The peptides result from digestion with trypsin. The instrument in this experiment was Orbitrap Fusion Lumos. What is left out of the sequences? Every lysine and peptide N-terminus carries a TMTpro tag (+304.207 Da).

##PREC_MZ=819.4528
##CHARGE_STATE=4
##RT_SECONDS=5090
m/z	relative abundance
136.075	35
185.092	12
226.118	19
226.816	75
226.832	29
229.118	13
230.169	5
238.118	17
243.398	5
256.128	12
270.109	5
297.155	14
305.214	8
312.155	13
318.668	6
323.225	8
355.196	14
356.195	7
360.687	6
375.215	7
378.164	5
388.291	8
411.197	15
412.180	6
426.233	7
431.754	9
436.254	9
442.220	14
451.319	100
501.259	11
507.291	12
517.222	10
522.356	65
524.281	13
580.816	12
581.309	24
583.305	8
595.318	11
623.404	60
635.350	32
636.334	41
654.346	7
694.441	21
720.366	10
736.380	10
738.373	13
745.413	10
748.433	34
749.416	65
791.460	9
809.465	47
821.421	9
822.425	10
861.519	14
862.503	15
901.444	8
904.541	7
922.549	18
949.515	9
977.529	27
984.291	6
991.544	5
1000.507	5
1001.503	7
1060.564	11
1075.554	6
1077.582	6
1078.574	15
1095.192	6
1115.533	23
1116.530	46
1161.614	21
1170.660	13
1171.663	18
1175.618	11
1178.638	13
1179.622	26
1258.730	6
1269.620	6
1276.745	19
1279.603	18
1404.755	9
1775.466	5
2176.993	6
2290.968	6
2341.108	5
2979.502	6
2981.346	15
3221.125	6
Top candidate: MAQ(deam)ILDTTPQPAQNIAPSAVIDATAK
Match confidence: 98%
Mods: deamidation on Q3
Theoretical neutral mass: 3273.7776 Da
Bonds covered: 15 of 25
Neutral mass: 3273.782 Da
Matched peaks: int. PS 185.092; int. PQ 226.118; int. LD 229.118; int. APS-H2O 238.118; int. APS 256.128; int. QPA 297.155; cleaved tag 305.214; int. PSAV 355.196; int. QNI 356.195; int. PAQN 411.197; b1+ 436.254; y1+ 451.319; b2+ 507.291; y2+ 522.356; int. PAQNI 524.281; int. PSAVID 583.305; int. PAQNIA 595.318; y3+ 623.404; b3+ 636.334; y4+ 694.441; b4+ 749.416; y5-H2O+ 791.460; y5+ 809.465; b5+ 862.503; y6-H2O+ 904.541; y6+ 922.549; b6+ 977.529; y17-NH3++ 991.544; b7-H2O+ 1060.564; b7+ 1078.574; b8-H2O+ 1161.614; b8+ 1179.622; y10-H2O+ 1258.730; y10+ 1276.745